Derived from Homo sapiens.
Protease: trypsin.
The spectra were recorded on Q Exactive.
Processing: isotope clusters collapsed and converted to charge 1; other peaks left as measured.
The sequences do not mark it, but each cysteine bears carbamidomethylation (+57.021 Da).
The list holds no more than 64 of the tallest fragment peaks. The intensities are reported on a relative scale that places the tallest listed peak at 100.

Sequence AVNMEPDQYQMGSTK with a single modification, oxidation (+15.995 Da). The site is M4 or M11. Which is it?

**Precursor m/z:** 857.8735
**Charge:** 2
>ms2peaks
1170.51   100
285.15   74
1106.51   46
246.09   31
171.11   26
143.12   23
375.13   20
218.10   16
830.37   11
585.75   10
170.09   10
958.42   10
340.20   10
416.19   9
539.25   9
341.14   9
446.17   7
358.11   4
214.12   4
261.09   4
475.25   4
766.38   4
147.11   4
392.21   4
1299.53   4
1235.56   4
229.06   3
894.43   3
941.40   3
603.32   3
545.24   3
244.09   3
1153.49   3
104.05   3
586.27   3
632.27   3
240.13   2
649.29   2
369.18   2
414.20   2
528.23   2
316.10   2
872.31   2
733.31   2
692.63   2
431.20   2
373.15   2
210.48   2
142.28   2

Judged by y10^2 at 585.75, y7 at 830.37 and y10 at 1170.51, the fit is to M11 and not to M4. Position of the modification: M11. Written out: AVNMEPDQYQM(ox)GSTK.

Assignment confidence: 99%
Assigned peaks:
147.11 y1 +K
392.21 y4 +GST
539.25 y5 +M(ox)
830.37 y7 +YQ
958.42 y8 +Q
1170.51 y10 +PD
585.75 y10^2
1299.53 y11 +E
171.11 b2 +AV
285.15 b3 +N
416.19 b4 +M
545.24 b5 +E
475.25 y5-CH4SO
649.29 y6-H2O
766.38 y7-CH4SO
894.43 y8-CH4SO
941.40 y8-NH3
528.23 y9-H2O^2
1106.51 y10-CH4SO
1235.56 y11-CH4SO
143.12 a2
214.12 int. VN
218.10 int. NM-CO
244.09 int. DQ
246.09 int. NM
261.09 int. ME
341.14 int. PDQ
375.13 int. NME
632.27 int. PDQYQ
104.05 immonium M